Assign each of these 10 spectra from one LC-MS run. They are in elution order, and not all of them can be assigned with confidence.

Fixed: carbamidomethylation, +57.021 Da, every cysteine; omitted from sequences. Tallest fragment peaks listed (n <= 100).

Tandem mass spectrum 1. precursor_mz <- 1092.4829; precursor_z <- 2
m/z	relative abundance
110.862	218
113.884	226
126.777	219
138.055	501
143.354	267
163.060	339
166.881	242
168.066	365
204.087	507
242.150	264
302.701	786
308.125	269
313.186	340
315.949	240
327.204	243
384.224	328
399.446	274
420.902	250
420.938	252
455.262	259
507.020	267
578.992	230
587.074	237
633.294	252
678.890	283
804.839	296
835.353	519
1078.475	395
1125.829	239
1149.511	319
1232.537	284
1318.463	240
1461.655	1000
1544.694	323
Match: IQAAAST[Phospho]PTNATAASDANTGDR
Certainty: 0.85
Other possibilities: IQAAAS[Phospho]TPTNATAASDANTGDR (0.05)
Too few site-determining ions to place the modification firmly.
Bond coverage: 9 of 21; Species: Homo sapiens; Measured neutral mass: 2182.951 Da; Stretches of unproven order: I1-Q2, S6-T7, P8-N10, T12-A14, S15-D16, A17-R22
Peak labels, assuming the first:
- 242.150: b2
- 313.186: b3
- 384.224: b4
- 455.262: b5
- 633.294: y6
- 835.353: y8
- 1078.475: y11
- 1149.511: y12
- 1461.655: y15
- 1544.694: y16-H3PO4

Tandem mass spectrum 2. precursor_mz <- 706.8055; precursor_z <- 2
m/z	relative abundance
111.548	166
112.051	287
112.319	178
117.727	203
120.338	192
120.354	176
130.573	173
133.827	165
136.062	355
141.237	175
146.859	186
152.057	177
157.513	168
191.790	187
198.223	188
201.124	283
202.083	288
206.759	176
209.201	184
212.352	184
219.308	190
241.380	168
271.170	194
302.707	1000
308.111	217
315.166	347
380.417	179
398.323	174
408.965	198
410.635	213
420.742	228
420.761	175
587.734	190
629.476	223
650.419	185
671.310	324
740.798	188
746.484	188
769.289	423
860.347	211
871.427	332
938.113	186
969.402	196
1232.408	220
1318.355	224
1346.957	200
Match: NSLETVGTPDS[Phospho]GR
Certainty: 0.50
Other possibilities: NSLETVGT[Phospho]PDSGR (0.40)
Too few site-determining ions to place the modification firmly.
Species: Homo sapiens; Measured neutral mass: 1411.596 Da
Peak labels, assuming the first:
- 202.083: b2
- 315.166: b3
- 671.310: y7-H3PO4
- 769.289: y7
- 871.427: y9-H3PO4
- 969.402: y9

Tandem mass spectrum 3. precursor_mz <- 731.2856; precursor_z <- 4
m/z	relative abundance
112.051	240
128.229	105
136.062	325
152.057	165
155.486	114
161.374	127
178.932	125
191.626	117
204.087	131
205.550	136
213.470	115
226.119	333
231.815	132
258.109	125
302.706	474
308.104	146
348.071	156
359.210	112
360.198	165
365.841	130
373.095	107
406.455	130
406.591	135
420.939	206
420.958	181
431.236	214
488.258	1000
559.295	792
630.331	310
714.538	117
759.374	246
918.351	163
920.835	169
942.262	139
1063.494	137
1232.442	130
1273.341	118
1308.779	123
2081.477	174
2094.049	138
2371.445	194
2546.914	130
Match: TTES[Phospho]GSDSES[Phospho]KPDQEAEPQEAAGAQGR
Certainty: 0.10
Other possibilities: TTES[Phospho]GSDS[Phospho]ESKPDQEAEPQEAAGAQGR (0.05); T[Phospho]TESGSDSES[Phospho]KPDQEAEPQEAAGAQGR (0.05); TTES[Phospho]GS[Phospho]DSESKPDQEAEPQEAAGAQGR (0.05)
Too few site-determining ions to place the modification firmly.
Measured neutral mass: 2921.113 Da
Peak labels, assuming the first:
- 360.198: y3
- 431.236: y4
- 488.258: y5
- 559.295: y6
- 630.331: y7
- 759.374: y8
- 920.835: b17-H3PO4^2

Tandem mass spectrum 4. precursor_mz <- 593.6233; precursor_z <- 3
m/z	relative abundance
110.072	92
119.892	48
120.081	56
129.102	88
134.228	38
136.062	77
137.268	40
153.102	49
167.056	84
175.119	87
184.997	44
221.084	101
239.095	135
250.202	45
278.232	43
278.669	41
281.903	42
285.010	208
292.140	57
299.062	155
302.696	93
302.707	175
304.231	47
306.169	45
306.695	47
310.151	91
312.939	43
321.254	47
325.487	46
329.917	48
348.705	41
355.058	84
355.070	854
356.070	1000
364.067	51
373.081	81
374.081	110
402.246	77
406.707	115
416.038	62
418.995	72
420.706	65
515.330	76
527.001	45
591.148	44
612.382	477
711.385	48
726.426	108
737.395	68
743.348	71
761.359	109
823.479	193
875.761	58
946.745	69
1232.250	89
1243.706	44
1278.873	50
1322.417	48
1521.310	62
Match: ATHPPSST[Phospho]PPNPLLNR
Certainty: 0.55
Other possibilities: ATHPPSS[Phospho]TPPNPLLNR (0.25); ATHPPS[Phospho]STPPNPLLNR (0.15)
Too few site-determining ions to place the modification firmly.
Species: Homo sapiens; Measured neutral mass: 1777.848 Da
Peak labels, assuming the first:
- 110.072: immonium H
- 175.119: y1
- 292.140: b3-H2O
- 306.695: y5^2
- 310.151: b3
- 402.246: y3
- 515.330: y4
- 612.382: y5
- 726.426: y6
- 761.359: b8-H3PO4
- 823.479: y7

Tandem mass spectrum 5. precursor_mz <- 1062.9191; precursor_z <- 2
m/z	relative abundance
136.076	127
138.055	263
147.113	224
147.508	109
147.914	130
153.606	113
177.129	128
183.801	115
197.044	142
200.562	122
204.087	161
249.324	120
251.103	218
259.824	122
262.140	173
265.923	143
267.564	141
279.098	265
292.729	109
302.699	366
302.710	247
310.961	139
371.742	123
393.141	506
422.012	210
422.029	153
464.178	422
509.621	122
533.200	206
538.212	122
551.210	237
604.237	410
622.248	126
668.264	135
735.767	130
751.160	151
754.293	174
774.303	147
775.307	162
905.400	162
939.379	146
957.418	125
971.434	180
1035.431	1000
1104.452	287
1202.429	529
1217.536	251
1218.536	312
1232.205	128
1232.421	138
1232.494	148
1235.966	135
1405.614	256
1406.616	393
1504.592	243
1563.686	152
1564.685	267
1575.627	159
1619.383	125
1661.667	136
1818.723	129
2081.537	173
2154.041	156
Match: DYNASASTIS[Phospho]PPSSM[Oxidation]EEDK
Certainty: 0.99
Bond coverage: 10 of 18; Species: Homo sapiens; Measured neutral mass: 2123.824 Da; Stretches of unproven order: D1-Y2, S7-I9, P11-S13, S14-E17
Peak labels:
- 136.076: immonium Y
- 147.113: y1
- 251.103: a2
- 262.140: y2
- 279.098: b2
- 393.141: b3
- 464.178: b4
- 533.200: b5-H2O
- 551.210: b5
- 604.237: b6-H2O
- 622.248: b6
- 754.293: y6
- 905.400: b9-H2O
- 971.434: y9-CH4SO
- 1035.431: y9
- 1104.452: y10-H3PO4
- 1202.429: y10
- 1217.536: y11-H3PO4
- 1218.536: y11-H3PO4 13C
- 1405.614: y13-H3PO4
- 1406.616: y13-H3PO4 13C
- 1563.686: y15-H3PO4
- 1564.685: y15-H3PO4 13C
- 1661.667: y15

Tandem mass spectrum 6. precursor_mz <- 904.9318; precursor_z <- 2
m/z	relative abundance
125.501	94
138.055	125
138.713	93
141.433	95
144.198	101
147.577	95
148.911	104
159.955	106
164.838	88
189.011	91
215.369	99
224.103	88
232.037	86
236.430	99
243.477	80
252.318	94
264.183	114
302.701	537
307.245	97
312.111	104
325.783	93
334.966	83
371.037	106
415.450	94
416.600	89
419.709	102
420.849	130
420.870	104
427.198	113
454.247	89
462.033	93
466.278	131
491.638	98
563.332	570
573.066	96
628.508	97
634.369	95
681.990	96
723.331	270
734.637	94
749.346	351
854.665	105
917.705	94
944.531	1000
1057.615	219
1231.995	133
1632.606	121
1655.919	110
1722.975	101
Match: TS[Phospho]PEQELPAAAAPPPPR
Certainty: 0.70
Other possibilities: T[Phospho]SPEQELPAAAAPPPPR (0.15)
Too few site-determining ions to place the modification firmly.
Species: Homo sapiens; Measured neutral mass: 1807.849 Da
Peak labels, assuming the first:
- 466.278: y4
- 563.332: y5
- 634.369: y6
- 944.531: y10
- 1057.615: y11

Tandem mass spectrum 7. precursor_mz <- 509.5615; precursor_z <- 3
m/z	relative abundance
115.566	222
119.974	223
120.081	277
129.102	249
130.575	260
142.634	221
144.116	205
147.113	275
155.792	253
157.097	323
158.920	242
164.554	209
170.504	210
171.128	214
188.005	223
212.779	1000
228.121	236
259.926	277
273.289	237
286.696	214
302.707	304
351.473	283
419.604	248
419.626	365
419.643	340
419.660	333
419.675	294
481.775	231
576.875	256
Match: no reliable match
Measured neutral mass: 1525.663 Da

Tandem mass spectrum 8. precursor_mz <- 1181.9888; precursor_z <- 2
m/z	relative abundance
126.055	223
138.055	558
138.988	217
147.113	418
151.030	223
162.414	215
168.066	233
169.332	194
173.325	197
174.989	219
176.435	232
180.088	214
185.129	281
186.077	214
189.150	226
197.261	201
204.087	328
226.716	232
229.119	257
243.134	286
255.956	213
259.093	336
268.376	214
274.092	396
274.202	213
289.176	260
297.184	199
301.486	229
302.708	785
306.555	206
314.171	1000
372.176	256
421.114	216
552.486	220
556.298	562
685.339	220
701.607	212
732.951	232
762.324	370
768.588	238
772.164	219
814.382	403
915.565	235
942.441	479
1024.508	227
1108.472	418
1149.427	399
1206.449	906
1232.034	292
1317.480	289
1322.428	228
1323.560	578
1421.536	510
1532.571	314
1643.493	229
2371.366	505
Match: IAELEEEQSQGSTTNS[Phospho]DWMK
Certainty: 0.98
Bond coverage: 9 of 19; Species: Homo sapiens; Measured neutral mass: 2361.963 Da; Stretches of unproven order: I1-A2, L4-E5, S9-Q10, S12-M19
Peak labels:
- 147.113: y1
- 185.129: b2
- 314.171: b3
- 372.176: internal ELE
- 556.298: b5
- 685.339: b6
- 762.324: y6-H3PO4
- 814.382: b7
- 942.441: b8
- 1108.472: y10-H3PO4
- 1149.427: y9
- 1206.449: y10
- 1317.480: y11-NH3
- 1323.560: y12-H3PO4
- 1421.536: y12
- 1532.571: y13-NH3

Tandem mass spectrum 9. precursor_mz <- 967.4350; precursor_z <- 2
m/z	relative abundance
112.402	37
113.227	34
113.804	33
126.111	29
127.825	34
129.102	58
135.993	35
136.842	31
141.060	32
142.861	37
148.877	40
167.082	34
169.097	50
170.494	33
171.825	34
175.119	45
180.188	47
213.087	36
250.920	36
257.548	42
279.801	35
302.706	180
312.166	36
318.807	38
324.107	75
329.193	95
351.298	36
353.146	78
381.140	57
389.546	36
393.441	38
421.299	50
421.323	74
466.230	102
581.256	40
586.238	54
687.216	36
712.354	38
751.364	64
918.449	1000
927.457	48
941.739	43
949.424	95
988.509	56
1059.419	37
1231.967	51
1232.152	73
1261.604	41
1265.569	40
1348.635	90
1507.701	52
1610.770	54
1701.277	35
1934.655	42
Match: RS[Phospho]YVSSGEMMVGGLAPGR
Certainty: 0.90
Bond coverage: 6 of 17; Species: Homo sapiens; Measured neutral mass: 1932.855 Da; Stretches of unproven order: R1-S2, Y3-V4, S6-E8, M9-A15, P16-G17
Peak labels:
- 169.097: internal AP
- 175.119: y1
- 312.166: y3-NH3
- 324.107: b2
- 329.193: y3
- 586.238: b4
- 918.449: p-H3PO4^2
- 988.509: y10
- 1261.604: y13
- 1348.635: y14
- 1507.701: b15-H3PO4
- 1610.770: y16

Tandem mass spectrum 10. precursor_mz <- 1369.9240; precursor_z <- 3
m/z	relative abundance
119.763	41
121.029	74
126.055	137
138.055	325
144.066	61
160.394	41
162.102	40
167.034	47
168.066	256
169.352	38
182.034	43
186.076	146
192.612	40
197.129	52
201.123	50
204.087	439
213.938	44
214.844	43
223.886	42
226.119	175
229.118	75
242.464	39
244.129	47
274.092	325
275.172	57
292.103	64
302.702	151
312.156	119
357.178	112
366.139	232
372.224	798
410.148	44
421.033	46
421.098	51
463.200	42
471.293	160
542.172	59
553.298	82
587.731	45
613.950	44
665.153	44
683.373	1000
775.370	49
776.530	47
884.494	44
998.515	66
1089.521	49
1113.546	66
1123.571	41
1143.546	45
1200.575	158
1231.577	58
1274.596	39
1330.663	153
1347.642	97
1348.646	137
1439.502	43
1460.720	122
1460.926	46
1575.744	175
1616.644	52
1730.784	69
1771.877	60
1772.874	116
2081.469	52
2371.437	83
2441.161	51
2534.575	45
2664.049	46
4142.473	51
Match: VEQPVPDHSELVEDSS[Phospho]PDS[Phospho]EPVDLFSDDSIPDVPQK
Certainty: 0.65
Other possibilities: VEQPVPDHSELVEDS[Phospho]SPDS[Phospho]EPVDLFSDDSIPDVPQK (0.15); VEQPVPDHSELVEDS[Phospho]S[Phospho]PDSEPVDLFSDDSIPDVPQK (0.10)
Too few site-determining ions to place the modification firmly.
Species: Homo sapiens; Measured neutral mass: 4106.750 Da
Peak labels, assuming the first:
- 197.129: internal PV
- 201.123: a2
- 226.119: internal QP
- 229.118: b2
- 275.172: y2
- 312.156: internal VPD
- 357.178: b3
- 372.224: y3
- 471.293: y4
- 553.298: b5
- 683.373: y6
- 998.515: y9
- 1113.546: y10
- 1200.575: y11
- 1330.663: b12
- 1347.642: y12
- 1348.646: y12 13C
- 1460.720: y13
- 1575.744: y14
- 1730.784: b16-H3PO4
- 1771.877: y16
- 1772.874: y16 13C

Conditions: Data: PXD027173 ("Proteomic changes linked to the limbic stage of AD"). Species of origin: Homo sapiens. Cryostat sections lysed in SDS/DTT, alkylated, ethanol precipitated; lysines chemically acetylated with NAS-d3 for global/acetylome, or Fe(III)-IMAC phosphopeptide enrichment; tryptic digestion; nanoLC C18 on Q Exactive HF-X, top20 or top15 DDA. Sample conditions: material: brain tissue, CA1 field of hippocampus; clinical group: Alzheimer's disease (Braak stage III-IV); extract: Fe(III)-IMAC phosphopeptide enrichment. Proteins were subjected to digestion with trypsin. Peptide fragmentation: HCD.